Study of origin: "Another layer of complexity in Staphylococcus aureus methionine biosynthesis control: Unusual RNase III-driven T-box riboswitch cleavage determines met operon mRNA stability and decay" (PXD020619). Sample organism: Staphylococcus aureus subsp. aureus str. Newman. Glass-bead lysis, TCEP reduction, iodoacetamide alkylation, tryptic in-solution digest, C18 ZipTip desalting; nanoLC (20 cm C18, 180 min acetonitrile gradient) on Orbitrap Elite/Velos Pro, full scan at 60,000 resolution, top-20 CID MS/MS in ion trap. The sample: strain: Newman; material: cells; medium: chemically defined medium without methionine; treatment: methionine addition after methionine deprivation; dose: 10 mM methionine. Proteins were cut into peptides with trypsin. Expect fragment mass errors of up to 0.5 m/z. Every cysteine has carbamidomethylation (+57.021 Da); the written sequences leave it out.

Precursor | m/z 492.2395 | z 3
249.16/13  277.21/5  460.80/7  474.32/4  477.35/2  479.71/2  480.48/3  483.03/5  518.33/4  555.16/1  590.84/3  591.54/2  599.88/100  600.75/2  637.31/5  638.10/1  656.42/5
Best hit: YIYDSGQQHVEK(+8.01) (confidence 90%)
Theoretical neutral mass: 1473.6980 Da; Precursor mass error: -0.9 ppm; Organism: Staphylococcus aureus; Residues the ladder does not order: S5-K12
What each peak is: 249.16 [a2], 277.21 [b2], 460.80 [y8^2], 518.33 [y9^2], 590.84 [y10-18^2], 599.88 [y10^2], 656.42 [y11^2]